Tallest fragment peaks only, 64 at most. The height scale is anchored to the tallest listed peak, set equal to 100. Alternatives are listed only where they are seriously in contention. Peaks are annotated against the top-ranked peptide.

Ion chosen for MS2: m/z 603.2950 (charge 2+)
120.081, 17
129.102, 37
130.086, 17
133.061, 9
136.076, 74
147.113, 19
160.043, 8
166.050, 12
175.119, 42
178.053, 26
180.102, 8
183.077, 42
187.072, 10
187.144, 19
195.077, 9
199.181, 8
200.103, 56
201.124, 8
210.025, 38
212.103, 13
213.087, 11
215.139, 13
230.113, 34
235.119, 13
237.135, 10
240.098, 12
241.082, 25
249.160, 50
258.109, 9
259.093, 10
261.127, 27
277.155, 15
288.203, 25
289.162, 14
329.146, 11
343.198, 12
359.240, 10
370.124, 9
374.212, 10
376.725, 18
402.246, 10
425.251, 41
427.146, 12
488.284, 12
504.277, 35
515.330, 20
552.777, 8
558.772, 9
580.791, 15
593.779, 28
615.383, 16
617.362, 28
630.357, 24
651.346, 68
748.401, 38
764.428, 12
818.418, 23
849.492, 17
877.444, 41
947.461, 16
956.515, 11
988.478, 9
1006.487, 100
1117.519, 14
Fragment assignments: {"175.12": "y(1)", "183.08": "b(2)-NH3", "200.10": "b(2)", "288.20": "y(2)", "329.15": "b(3)", "504.28": "y(4)", "558.77": "y(9)-H2O^2", "617.36": "y(5)", "748.40": "y(6)", "877.44": "y(7)", "988.48": "y(8)-H2O", "1006.49": "y(8)", "1117.52": "y(9)-NH3"}
Sequences that fit: {"AQEEMISELR": 0.99}
Mass error: -0.3 ppm
Cleavages seen: 7 of 9
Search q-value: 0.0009
Neutral mass: 1204.575 Da
Stretches of unproven order: A1-Q2, S7-E8

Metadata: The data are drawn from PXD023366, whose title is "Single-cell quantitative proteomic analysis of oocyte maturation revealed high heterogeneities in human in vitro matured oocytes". This sample is of Homo sapiens origin. Experimental condition: material: oocyte (single cell); time: metaphase II; treatment: in vivo maturation. Digest: trypsin. Acquired on Q Exactive HF with HCD.